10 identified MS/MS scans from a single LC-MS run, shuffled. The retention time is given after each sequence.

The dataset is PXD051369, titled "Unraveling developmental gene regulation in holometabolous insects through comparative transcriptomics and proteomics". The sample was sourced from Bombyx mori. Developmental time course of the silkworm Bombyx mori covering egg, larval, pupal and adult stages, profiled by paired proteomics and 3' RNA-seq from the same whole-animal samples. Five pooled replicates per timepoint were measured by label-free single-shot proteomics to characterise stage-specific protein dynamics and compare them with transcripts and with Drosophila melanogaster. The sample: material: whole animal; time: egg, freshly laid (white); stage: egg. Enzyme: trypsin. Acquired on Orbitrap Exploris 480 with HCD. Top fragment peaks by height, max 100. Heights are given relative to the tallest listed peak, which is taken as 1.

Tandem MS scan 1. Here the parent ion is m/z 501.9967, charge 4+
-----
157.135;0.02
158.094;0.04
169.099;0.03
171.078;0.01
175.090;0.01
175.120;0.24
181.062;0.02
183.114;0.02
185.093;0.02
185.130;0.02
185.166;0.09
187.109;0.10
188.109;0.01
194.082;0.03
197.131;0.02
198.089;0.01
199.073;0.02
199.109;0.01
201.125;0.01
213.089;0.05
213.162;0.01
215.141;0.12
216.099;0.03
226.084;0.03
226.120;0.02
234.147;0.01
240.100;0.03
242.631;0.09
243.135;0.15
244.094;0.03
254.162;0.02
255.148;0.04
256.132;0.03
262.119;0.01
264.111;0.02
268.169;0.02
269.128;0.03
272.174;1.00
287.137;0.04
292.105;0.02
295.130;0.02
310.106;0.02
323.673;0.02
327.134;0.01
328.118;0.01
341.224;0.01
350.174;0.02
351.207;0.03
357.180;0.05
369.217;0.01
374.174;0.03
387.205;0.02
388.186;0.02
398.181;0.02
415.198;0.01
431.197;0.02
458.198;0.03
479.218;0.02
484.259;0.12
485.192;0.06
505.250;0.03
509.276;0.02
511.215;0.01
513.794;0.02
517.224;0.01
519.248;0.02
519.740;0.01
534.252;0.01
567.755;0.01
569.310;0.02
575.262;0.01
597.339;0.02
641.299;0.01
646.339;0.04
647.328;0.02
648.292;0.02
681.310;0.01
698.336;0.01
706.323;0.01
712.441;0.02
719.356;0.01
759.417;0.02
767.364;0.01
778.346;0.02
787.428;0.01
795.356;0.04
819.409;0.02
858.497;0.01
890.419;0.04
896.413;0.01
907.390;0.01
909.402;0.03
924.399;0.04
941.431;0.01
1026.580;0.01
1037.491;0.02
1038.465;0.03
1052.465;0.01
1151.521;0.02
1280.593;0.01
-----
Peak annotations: {"y1": 175.120, "y2": 272.174, "y3": 387.205, "y4": 484.259, "y4++": 242.631, "y5": 597.339, "b2": 243.135, "b3": 357.180, "b6": 719.356, "b8": 890.419, "b9": 1037.491, "b9++": 519.248, "b10": 1151.521, "b11": 1280.593, "y1-NH3": 158.094, "y2-H2O": 254.162, "y2-NH3": 255.148, "y13-H2O++": 767.364, "b10-NH3++": 567.755, "a2": 215.141, "int PD-CO": 185.093, "int PD": 213.089, "int EN-CO": 216.099, "int EN-H2O": 226.084, "int PQ": 226.120, "int EN": 244.094, "int NF": 262.119}
Peptide candidates: {"LENPQHGNFNEQLPDPR": 0.99}
tR = 61.9 min

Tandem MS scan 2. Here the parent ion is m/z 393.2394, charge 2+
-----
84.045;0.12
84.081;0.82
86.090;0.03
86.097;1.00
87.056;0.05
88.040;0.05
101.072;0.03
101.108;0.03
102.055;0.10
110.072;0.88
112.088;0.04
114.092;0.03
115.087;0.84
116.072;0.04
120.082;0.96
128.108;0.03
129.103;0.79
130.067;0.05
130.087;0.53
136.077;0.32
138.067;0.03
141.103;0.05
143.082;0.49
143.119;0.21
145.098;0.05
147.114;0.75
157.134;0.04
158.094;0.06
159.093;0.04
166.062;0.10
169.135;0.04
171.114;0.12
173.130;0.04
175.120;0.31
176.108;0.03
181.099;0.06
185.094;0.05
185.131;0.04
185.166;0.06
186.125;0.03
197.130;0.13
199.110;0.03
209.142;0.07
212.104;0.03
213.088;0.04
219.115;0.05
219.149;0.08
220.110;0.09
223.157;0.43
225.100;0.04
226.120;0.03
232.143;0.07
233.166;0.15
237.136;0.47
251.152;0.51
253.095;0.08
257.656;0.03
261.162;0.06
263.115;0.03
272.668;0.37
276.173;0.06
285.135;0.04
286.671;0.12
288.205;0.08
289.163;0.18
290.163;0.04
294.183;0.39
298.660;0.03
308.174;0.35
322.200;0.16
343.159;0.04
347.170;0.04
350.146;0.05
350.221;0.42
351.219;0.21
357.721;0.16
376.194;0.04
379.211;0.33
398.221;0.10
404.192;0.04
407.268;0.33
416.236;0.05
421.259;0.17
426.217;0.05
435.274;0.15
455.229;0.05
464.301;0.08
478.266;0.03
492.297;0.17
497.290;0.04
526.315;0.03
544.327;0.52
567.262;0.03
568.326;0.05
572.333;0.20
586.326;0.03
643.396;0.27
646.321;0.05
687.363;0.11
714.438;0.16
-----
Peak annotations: {"y1": 147.114, "y2": 294.183, "y3": 407.268, "y4": 544.327, "y4++": 272.668, "y5": 643.396, "y5++": 322.200, "y6": 714.438, "y6++": 357.721, "b2": 143.082, "b4": 379.211, "b5": 492.297, "y1-H2O": 129.103, "y1-NH3": 130.087, "y2-H2O": 276.173, "y4-H2O": 526.315, "a2": 115.087, "a4": 351.219, "a5": 464.301, "int AV-CO": 143.119, "int AV": 171.114, "int VH-CO": 209.142, "int HI-CO": 223.157, "int IF-CO": 233.166, "int VH": 237.136, "int HI": 251.152, "int IF": 261.162, "int AVH": 308.174, "int VHI": 350.221, "int HIF": 398.221, "int AVHI": 421.259, "int VHIF": 497.290, "imm(K-NH3)": 84.081, "imm(L/I)": 86.097, "imm(K)": 101.108, "imm(H)": 110.072, "imm(F)": 120.082}
Peptide candidates: {"AAVHIFK": 0.99}
tR = 44.2 min

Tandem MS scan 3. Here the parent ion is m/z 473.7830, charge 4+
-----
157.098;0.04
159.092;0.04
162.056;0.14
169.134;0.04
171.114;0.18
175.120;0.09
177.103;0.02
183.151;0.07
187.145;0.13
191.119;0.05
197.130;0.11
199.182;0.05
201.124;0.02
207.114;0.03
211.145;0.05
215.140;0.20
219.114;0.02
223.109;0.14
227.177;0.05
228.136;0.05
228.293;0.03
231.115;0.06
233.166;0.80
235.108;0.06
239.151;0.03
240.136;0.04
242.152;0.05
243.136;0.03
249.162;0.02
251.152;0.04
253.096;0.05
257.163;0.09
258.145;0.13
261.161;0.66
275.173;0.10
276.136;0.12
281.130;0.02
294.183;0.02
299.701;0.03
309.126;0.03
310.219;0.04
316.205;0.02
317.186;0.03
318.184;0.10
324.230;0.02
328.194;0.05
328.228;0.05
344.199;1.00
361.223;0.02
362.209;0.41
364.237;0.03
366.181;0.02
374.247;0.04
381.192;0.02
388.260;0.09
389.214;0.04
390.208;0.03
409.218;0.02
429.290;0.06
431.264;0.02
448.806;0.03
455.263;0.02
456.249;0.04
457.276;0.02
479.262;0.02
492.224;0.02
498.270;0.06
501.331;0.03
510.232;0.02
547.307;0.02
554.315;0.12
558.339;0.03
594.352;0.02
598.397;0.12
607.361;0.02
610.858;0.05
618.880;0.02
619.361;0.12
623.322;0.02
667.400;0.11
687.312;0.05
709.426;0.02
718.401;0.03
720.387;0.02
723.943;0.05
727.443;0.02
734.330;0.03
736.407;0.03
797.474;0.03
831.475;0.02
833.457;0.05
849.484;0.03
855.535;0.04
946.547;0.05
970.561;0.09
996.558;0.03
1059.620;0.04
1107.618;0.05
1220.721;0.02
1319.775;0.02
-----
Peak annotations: {"y2": 275.173, "y3": 388.260, "y5": 598.397, "y5++": 299.701, "y6": 727.443, "y7": 855.535, "y8": 970.561, "y9": 1107.618, "y9++": 554.315, "y10++": 610.858, "y11++": 667.400, "y12++": 723.943, "y13++": 797.474, "b2": 171.114, "b3": 228.136, "y2-H2O": 257.163, "y2-NH3": 258.145, "y6-H2O": 709.426}
Peptide candidates: {"AVGAFILLHDKEPIIQK": 0.99}
tR = 91.0 min

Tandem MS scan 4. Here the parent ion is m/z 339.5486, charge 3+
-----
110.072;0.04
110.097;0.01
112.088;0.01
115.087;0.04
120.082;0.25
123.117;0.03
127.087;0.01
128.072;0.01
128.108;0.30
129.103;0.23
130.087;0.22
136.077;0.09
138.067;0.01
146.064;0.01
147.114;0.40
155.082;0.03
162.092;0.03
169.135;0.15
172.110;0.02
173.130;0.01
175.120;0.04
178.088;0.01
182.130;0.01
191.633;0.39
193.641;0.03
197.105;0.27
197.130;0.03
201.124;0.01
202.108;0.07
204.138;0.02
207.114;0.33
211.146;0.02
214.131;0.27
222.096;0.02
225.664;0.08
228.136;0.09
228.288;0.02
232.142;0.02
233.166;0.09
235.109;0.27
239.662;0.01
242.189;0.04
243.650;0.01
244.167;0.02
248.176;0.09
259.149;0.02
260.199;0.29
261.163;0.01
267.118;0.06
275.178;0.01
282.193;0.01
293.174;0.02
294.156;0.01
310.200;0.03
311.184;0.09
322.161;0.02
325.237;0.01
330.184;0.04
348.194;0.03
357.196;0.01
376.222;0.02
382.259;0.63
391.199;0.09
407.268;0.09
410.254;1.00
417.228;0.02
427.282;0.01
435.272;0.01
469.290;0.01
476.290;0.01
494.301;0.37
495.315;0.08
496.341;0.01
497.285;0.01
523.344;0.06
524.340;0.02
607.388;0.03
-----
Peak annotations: {"y1": 147.114, "y2": 260.199, "y3": 407.268, "y3++": 204.138, "y4": 494.301, "y5": 607.388, "b2": 214.131, "b3": 311.184, "b4": 410.254, "b5": 523.344, "y1-H2O": 129.103, "y1-NH3": 130.087, "y2-H2O": 242.189, "y4-H2O": 476.290, "b2-NH3": 197.105, "b3-H2O": 293.174, "b3-NH3": 294.156, "a4": 382.259, "int PV-CO": 169.135, "int IS-CO": 173.130, "int PV": 197.130, "int IS": 201.124, "int SF-CO": 207.114, "int FI-CO": 233.166, "int SF": 235.109, "int FI": 261.163, "int ISF-H2O": 330.184, "int ISF": 348.194, "imm(R-NH3)": 112.088, "imm(F)": 120.082}
Peptide candidates: {"GRPVISFIK": 0.99}
tR = 67.9 min

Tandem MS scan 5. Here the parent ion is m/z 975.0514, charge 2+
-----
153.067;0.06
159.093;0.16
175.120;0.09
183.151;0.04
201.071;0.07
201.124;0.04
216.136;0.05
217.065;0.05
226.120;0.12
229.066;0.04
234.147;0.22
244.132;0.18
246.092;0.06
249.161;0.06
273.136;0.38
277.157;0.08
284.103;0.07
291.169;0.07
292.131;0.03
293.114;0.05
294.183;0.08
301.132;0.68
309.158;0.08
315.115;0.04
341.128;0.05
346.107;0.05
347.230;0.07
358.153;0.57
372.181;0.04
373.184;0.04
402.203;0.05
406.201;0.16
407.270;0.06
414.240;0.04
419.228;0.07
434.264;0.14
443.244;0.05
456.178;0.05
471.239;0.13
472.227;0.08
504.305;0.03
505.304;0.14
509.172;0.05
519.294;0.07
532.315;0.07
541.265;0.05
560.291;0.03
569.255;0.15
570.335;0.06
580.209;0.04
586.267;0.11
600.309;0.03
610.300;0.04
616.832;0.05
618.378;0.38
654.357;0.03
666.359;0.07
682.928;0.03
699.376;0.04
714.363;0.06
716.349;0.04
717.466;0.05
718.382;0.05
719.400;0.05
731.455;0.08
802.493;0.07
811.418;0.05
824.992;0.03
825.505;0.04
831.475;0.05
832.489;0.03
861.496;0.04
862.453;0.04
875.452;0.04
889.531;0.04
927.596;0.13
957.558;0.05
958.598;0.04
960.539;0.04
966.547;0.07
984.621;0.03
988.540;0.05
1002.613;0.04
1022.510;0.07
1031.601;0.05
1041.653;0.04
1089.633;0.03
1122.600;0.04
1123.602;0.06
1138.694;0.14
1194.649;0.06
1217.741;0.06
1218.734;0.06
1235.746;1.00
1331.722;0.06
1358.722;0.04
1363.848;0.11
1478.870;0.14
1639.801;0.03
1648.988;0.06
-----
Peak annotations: {"y2": 234.147, "y3": 347.230, "y4": 434.264, "y5": 505.304, "y9": 927.596, "y11": 1138.694, "y12": 1235.746, "y13": 1363.848, "y14": 1478.870, "y16": 1648.988, "y16++": 824.992, "b2": 301.132, "b3": 358.153, "b4": 471.239, "b5": 586.267, "b6": 714.363, "b7": 811.418, "b9": 1022.510, "b10++": 560.291, "b11++": 616.832, "b12": 1331.722, "b12++": 666.359, "y2-H2O": 216.136, "y12-H2O": 1217.741, "b2-NH3": 284.103, "b3-NH3": 341.128, "a2": 273.136, "a4": 443.244, "precursor-NH3++": 966.547, "int SL": 201.124, "int DK": 244.132, "int PPN": 309.158, "int GIDK": 414.240, "int PPNPL": 519.294, "imm(W)": 159.093, "y12-H2O 13C": 1218.734}
Peptide candidates: {"NWGIDKPPNPLVLASLSK": 0.99}
tR = 108.3 min

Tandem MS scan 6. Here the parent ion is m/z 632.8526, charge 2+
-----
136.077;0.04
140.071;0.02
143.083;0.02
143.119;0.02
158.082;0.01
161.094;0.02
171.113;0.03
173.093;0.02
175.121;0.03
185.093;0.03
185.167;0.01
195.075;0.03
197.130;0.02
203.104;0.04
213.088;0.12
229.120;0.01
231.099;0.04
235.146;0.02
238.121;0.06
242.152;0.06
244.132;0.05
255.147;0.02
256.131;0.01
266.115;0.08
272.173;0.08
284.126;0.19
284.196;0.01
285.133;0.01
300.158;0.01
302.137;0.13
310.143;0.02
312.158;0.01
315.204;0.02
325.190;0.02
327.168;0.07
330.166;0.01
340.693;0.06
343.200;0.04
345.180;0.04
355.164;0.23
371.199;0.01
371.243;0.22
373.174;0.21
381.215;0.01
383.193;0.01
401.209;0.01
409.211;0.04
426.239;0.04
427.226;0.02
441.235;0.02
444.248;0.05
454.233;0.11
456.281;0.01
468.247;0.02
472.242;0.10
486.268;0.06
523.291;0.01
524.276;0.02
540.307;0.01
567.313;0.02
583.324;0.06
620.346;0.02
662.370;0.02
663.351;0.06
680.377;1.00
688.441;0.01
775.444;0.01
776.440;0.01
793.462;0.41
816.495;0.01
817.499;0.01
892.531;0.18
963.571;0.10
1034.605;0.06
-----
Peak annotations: {"y1": 175.121, "y2": 272.173, "y3": 371.243, "y4": 486.268, "y5": 583.324, "y6": 680.377, "y6++": 340.693, "y7": 793.462, "y8": 892.531, "y9": 963.571, "y10": 1034.605, "b2": 231.099, "b3": 302.137, "b4": 373.174, "b5": 472.242, "y2-NH3": 255.147, "y6-H2O": 662.370, "y6-NH3": 663.351, "y7-H2O": 775.444, "y7-NH3": 776.440, "b2-H2O": 213.088, "b3-H2O": 284.126, "b4-H2O": 355.164, "b5-H2O": 454.233, "b6-H2O": 567.313, "a2": 203.104, "a4": 345.180, "a5": 444.248, "int AA": 143.083, "int AV-CO": 143.119, "int AV": 171.113, "int TA": 173.093, "int VP": 197.130, "int AAV": 242.152, "int TAA": 244.132, "int AVI": 284.196, "int PPD": 310.143, "int PDV": 312.158, "int TAAV": 343.200, "int PPDV": 409.211}
Peptide candidates: {"ETAAVIPPDVPR": 0.99}
tR = 74.9 min

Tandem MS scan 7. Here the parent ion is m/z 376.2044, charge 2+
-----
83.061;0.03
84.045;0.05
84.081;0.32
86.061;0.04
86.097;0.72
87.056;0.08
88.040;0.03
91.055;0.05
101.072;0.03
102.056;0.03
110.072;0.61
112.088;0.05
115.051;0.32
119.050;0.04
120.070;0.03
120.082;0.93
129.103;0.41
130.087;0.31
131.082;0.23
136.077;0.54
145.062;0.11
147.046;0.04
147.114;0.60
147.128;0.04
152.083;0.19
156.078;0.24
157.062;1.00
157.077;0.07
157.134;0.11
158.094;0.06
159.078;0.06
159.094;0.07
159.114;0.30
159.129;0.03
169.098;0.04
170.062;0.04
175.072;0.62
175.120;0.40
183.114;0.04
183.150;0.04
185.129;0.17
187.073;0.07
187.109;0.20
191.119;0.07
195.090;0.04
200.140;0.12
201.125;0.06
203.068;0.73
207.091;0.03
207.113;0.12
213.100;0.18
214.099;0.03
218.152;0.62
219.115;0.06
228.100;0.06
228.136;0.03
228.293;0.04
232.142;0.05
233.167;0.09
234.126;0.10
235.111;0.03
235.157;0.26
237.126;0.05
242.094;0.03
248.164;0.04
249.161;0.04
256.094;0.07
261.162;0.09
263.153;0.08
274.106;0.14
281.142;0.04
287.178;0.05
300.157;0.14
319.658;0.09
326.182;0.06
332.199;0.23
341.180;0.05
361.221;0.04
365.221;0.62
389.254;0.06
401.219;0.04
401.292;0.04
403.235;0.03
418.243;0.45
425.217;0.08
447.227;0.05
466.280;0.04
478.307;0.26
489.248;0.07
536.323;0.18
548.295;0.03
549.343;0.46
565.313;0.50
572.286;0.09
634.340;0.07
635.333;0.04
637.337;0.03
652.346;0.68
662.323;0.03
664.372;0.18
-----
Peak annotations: {"y1": 147.114, "y2": 218.152, "y3": 365.221, "y4": 478.307, "y5": 549.343, "y6": 664.372, "b2": 203.068, "b3": 274.106, "y1-H2O": 129.103, "y1-NH3": 130.087, "y2-H2O": 200.140, "y2-NH3": 201.125, "b3-H2O": 256.094, "a2": 175.072, "int DAL": 300.157, "int ALF": 332.199, "int ALFA": 403.235, "int DALF": 447.227, "imm(K-NH3)": 84.081, "imm(L/I)": 86.097, "imm(D)": 88.040, "imm(F)": 120.082}
Peptide candidates: {"SDALFAK": 0.99}
tR = 48.1 min

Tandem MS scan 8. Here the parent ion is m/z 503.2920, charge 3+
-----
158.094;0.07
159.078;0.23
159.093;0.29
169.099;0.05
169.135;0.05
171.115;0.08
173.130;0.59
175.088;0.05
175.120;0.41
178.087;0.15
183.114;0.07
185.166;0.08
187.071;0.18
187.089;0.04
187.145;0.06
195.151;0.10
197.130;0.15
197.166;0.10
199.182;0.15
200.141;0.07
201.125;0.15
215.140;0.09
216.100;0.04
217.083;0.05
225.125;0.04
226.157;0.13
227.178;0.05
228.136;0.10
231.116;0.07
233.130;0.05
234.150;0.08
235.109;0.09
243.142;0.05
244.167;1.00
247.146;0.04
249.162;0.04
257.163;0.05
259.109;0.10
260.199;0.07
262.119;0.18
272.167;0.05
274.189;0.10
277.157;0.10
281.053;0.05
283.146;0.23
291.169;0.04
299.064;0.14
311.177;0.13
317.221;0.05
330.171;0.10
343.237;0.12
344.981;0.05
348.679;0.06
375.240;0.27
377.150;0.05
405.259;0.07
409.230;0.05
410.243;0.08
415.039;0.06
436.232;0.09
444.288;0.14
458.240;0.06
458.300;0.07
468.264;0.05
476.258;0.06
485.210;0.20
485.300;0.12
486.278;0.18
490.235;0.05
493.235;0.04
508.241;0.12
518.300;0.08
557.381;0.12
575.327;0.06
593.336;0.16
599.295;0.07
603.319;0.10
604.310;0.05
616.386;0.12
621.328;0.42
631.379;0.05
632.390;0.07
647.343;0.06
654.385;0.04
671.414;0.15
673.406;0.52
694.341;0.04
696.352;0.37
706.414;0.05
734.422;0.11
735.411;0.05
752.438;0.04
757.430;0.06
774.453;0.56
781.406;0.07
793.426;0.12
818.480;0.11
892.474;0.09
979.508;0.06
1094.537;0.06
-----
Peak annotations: {"y1": 175.120, "y2": 274.189, "y3": 375.240, "y5": 616.386, "y6": 673.406, "y7": 774.453, "b4": 508.241, "b5": 621.328, "b6": 734.422, "b8": 892.474, "y1-NH3": 158.094, "y2-NH3": 257.163, "y4-NH3": 486.278, "y4-H2O++": 243.142, "y7-NH3": 757.430, "b4-H2O": 490.235, "b5-H2O": 603.319, "b5-NH3": 604.310, "b7-H2O++": 409.230, "a5": 593.336, "int SEL": 330.171, "int YSEL": 493.235}
Peptide candidates: {"KYSELITGLQTVR": 0.99}
tR = 77.4 min

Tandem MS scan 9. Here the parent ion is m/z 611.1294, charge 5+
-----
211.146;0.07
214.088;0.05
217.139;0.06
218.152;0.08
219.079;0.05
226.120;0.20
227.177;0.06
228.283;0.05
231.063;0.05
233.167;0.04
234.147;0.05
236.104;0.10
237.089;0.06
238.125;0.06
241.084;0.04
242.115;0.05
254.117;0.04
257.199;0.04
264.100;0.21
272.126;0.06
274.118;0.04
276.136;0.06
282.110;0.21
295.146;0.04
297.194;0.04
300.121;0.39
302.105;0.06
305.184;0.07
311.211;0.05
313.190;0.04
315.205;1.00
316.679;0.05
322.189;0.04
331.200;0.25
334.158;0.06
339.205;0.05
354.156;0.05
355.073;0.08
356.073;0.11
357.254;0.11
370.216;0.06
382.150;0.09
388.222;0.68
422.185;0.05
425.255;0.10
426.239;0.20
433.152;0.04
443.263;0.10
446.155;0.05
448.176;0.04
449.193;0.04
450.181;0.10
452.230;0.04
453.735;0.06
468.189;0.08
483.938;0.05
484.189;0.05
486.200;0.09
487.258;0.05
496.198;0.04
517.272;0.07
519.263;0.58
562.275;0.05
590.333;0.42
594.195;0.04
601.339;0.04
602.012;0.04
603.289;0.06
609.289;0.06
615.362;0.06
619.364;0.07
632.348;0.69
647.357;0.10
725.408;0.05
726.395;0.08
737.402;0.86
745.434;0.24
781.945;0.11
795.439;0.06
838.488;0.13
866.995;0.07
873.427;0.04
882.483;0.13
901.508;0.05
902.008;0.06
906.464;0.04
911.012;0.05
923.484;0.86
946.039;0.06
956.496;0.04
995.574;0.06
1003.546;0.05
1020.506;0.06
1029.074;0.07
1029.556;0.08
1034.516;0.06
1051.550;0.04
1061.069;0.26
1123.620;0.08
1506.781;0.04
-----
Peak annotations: {"y2": 234.147, "y3": 331.200, "y4": 388.222, "y5": 519.263, "y6": 632.348, "y6++": 316.679, "y7": 745.434, "b2": 231.063, "b4": 487.258, "b13++": 725.408, "b13+++": 483.938, "b14++": 781.945, "b15++": 838.488, "b16++": 866.995, "b18++": 946.039, "b19++": 1003.546, "b20++": 1061.069, "y3-H2O": 313.190, "y4-H2O": 370.216, "y19-NH3++": 1020.506, "b11-H2O++": 619.364, "b17-H2O++": 901.508, "b17-NH3++": 902.008, "int GPS": 242.115}
Peptide candidates: {"DDKKKPVALLM[Oxidation]HGLLGSADDWLLMGPSK": 0.99}
tR = 108.2 min

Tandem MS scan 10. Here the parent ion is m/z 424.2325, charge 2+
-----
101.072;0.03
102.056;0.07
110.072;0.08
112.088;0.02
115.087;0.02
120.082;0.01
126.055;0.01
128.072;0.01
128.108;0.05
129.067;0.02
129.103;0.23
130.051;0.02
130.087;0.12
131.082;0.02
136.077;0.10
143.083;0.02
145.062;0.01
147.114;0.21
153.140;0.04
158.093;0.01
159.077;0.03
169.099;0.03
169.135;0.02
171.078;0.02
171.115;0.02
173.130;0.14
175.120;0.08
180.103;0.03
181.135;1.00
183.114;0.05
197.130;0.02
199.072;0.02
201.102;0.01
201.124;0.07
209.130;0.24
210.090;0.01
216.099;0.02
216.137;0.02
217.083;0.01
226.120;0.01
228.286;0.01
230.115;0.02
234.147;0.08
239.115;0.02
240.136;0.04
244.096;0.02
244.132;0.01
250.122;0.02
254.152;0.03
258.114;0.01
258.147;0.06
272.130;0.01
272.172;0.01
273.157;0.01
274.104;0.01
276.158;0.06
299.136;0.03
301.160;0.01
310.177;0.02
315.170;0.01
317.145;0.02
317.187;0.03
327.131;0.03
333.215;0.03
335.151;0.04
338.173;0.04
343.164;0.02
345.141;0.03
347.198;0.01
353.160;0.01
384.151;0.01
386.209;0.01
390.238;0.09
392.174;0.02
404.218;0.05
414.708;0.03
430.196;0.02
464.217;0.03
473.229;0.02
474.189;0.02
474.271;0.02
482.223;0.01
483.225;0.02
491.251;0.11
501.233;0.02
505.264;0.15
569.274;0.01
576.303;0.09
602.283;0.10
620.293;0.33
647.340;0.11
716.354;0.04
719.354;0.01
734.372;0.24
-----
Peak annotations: {"y1": 147.114, "y2": 276.158, "y3": 347.198, "y4": 404.218, "y5": 491.251, "y6": 620.293, "y1-H2O": 129.103, "y1-NH3": 130.087, "y2-H2O": 258.147, "y4-H2O": 386.209, "y6-H2O": 602.283, "int SGA": 216.099, "int ESG": 274.104, "int ESGA": 345.141, "imm(E)": 102.056}
Peptide candidates: {"KVESGAEK": 0.99}
tR = 24.6 min